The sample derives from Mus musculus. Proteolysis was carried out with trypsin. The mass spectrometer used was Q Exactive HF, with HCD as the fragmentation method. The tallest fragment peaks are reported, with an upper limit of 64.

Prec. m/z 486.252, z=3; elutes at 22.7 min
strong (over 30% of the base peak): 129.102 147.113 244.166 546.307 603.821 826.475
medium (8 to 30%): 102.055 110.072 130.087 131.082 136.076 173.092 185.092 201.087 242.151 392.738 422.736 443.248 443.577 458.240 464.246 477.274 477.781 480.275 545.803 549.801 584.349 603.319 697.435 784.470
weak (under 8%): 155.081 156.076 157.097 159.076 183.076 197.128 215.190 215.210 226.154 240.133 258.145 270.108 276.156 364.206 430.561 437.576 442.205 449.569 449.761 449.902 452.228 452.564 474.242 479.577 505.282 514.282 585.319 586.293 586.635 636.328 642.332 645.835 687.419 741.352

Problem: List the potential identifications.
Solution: {"EASAAENPPVRTSK": "99%"}

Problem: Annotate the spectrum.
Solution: y1-H2O 129.102; y1 147.113; y7++ 392.738; y1-NH3 130.087; y7 784.470; a1 102.055; y10++ 549.801; a2 173.092; b2 201.087; y6 687.419; y11++ 585.319; y8++ 449.761; y9-H2O++ 505.282; y9++ 514.282; b2-H2O 183.076; b3-H2O 270.108